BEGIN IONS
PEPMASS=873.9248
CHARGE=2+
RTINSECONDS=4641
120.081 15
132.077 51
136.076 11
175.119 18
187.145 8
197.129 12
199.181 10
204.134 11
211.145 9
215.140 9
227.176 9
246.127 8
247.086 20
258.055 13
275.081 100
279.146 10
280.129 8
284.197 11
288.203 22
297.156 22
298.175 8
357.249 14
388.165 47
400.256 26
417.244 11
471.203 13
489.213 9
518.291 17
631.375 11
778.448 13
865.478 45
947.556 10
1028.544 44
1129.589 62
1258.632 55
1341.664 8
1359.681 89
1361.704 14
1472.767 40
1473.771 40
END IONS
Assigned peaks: y1 at 175.119; y2 at 288.203; y3 at 417.244; y4 at 518.291; y5 at 631.375; y6 at 778.448; y7 at 865.478; y8 at 1028.544; y9 at 1129.589; y10 at 1258.632; y11 at 1359.681; y12 at 1472.767; b2 at 275.081; b3 at 388.165; b4 at 489.213; y11-H2O at 1341.664; b2-NH3 at 258.055; b4-H2O at 471.203; a2 at 247.086; internal-LT-CO at 187.145; internal-LT-H2O at 197.129; internal-LT at 215.140; F immonium at 120.081; Y immonium at 136.076; y12 iso1 at 1473.771
Candidate: NC(cam)LTETYSFLTELR, 0.99
Modifications: carbamidomethylation on C2 | Formula: C76H119N19O26S | Theoretical neutral mass: 1745.8294 Da | Error: +3.2 ppm | Share of listed intensity explained: 77% | Residues whose order the peaks leave open: N1-C2

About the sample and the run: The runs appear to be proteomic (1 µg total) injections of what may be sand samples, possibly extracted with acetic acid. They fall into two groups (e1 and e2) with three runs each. The peptides result from digestion with trypsin. Fragmentation was carried out by HCD.